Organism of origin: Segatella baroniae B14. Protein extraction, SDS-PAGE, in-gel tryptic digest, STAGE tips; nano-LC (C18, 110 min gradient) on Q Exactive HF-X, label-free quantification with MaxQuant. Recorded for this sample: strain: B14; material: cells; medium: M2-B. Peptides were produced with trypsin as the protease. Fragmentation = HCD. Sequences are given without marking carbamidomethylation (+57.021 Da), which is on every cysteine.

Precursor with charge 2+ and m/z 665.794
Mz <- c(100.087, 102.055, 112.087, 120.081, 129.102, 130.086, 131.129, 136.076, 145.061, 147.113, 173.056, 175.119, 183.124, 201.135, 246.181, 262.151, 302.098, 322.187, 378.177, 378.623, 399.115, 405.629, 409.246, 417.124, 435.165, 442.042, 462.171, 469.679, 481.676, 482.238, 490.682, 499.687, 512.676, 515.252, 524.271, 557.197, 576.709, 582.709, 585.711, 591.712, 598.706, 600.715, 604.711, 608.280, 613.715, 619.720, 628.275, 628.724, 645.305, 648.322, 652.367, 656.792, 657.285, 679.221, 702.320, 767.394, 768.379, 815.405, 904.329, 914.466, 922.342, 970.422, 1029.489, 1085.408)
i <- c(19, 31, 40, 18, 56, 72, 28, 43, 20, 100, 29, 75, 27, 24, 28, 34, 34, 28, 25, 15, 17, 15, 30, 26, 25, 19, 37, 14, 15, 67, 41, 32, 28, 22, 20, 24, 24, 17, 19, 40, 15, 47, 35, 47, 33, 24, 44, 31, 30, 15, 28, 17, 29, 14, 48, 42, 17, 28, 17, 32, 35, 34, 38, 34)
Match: DGEDFDKDYVK
Est. probability: 0.99
Theoretical neutral mass: 1329.5725 Da; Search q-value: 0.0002; Taxon: Segatella baroniae; Neutral mass: 1329.573 Da; Stretches of unproven order: none
Identified fragments: 147.113: y1; 246.181: y2; 409.246: y3; 524.271: y4; 652.367: y5; 767.394: y6; 914.466: y7; 1029.489: y8; 515.252: y8²⁺; 608.280: y10²⁺; 173.056: b2; 302.098: b3; 417.124: b4; 679.221: b6; 922.342: b8; 1085.408: b9; 129.102: y1-H2O; 130.086: y1-NH3; 399.115: b4-H2O; 904.329: b8-H2O; 145.061: a2; 656.792: parent-H2O²⁺; 657.285: parent-NH3²⁺; 102.055: E immonium; 120.081: F immonium; 136.076: Y immonium